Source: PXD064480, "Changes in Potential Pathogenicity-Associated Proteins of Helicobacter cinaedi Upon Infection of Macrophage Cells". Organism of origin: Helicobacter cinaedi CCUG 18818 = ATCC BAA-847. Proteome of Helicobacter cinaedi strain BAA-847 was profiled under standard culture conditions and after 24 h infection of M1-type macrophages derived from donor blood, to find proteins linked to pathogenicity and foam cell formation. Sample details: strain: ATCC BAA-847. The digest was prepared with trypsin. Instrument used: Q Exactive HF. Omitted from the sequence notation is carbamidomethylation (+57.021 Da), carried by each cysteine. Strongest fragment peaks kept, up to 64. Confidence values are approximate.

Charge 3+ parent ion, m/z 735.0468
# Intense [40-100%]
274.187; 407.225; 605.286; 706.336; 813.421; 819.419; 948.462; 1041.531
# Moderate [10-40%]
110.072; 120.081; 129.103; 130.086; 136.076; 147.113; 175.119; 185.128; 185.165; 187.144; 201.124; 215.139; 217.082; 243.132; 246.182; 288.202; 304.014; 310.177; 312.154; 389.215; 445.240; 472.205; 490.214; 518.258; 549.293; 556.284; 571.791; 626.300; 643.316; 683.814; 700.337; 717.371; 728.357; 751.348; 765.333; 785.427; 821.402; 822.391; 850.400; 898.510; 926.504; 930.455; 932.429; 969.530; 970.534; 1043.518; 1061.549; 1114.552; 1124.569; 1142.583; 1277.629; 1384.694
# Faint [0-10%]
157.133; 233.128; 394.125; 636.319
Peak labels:
175.119	y1
274.187	y2
389.215	y3
518.258	y4
605.286	y5
706.336	y6
819.419	y7
948.462	y8
1061.549	y9
1277.629	y11
556.284	b5
643.316	b6
700.337	b7
813.421	b8
926.504	b9
1041.531	b10
1142.583	b11
571.791	b11^2
1384.694	b13
930.455	y8-H2O
1124.569	b11-H2O
785.427	a8
898.510	a9
187.144	TI-CO internal
215.139	TI internal
217.082	N(+0.98)T internal
243.132	IE internal
Top hit: GRDQVSGLLN(+0.98)TIELTSEDVR, near certain, 99%
Calculated mass: 2202.1128 Da | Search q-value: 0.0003 | Protein: Cell shape-determining protein MreB (mreB, A0AAI8MQJ2) | Protein positions: 237-256 | Precursor neutral mass: 2202.119 Da | Stretches of unproven order: G1-V5